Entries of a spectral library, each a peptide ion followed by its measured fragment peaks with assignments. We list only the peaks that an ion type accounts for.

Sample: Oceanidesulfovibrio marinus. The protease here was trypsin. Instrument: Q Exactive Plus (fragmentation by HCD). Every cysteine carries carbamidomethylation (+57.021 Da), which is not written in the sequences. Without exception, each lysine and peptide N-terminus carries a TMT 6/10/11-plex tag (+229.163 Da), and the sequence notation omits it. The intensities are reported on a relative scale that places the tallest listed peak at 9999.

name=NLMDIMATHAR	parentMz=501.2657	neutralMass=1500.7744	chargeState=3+
#mass  I  annotation
703.363  9999  b4
555.299  5893  y5
104.053  4770  M immonium
457.296  4091  b2
686.339  3957  y6
484.262  2597  y4
816.447  2585  b5
175.119  1598  y1
383.214  1285  y3
344.212  1158  b1
588.336  1064  b3
110.071  998  H immonium
246.155  890  y2
242.635  738  y4^2
343.673  698  y6^2
192.111  685  y3^2
914.450  648  y8
278.153  644  y5^2
230.170  551  whole tag
247.074  535  int. MD
537.288  535  y5-18
429.302  504  a2
799.425  445  y7
947.488  437  b6
310.150  390  int. ATH
366.187  330  y3-17
538.270  329  y5-17
239.113  306  int. TH
668.328  299  y6-18
Match confidence: 99%

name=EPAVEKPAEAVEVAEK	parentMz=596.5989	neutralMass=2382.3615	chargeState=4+
#mass  I  annotation
556.839  9999  b6^2
576.355  7740  y3
740.924  7275  b10^2
376.275  7037  y1
505.318  6342  y2
854.979  6253  b12^2
230.170  5251  whole tag
790.459  3501  b11^2
705.405  3403  b9^2
675.424  2504  y4
298.139  2028  int. PAE
369.176  1530  int. PAEA
359.212  1403  b1
102.055  1266  E immonium
804.466  1160  y5
229.118  976  int. VE
487.306  890  y2-18
Match confidence: 99%